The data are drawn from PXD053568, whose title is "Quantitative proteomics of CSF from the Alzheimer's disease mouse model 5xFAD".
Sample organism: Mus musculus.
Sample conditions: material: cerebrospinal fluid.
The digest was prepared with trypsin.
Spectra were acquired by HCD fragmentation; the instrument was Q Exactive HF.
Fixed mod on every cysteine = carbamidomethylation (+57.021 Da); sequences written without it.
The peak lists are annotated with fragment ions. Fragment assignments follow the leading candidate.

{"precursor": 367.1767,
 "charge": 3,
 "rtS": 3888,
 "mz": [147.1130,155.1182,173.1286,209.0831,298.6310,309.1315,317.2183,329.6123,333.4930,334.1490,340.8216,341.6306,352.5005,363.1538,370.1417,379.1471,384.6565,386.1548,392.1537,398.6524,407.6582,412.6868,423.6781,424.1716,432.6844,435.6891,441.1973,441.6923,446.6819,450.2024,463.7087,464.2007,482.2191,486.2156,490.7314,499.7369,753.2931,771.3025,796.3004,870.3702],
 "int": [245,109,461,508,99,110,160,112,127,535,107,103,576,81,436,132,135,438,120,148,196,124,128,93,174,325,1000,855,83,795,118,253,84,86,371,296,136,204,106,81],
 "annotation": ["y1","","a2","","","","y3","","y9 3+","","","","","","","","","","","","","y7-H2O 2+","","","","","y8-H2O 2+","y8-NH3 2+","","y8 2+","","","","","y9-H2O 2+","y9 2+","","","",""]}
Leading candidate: TVGQLMDGLK + a calcium ion in place of two protons (+37.947 Da) (site open), speculative